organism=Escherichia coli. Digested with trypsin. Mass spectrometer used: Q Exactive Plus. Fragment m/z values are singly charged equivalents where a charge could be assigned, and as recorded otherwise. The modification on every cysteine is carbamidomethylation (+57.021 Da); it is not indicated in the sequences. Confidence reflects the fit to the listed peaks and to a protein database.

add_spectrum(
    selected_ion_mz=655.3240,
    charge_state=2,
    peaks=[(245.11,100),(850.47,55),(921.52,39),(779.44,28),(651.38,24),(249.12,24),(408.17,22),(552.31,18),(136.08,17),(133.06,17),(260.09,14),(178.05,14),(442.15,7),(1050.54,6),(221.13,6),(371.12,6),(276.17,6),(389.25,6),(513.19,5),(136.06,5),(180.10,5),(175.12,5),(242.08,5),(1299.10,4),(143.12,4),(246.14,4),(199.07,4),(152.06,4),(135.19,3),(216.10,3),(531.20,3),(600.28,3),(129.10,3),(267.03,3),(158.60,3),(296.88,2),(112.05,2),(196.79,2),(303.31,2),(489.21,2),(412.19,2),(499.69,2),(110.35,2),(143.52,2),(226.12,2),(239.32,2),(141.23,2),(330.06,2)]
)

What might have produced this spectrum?
- DGSEAAQVYITR 0.99

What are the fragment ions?
136.08: Imm-Y, 175.12: y1, 242.08: b3-H2O, 260.09: b3, 276.17: y2, 371.12: b4-H2O, 389.25: y3, 442.15: b5-H2O, 513.19: b6-H2O, 531.20: b6, 552.31: y4, 651.38: y5, 779.44: y6, 850.47: y7, 921.52: y8, 1050.54: y9

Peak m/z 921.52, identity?
The peak at m/z 921.52 is y8: the last 8 residues (AAQVYITR), charge 1+.

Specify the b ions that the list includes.
b3 and b6.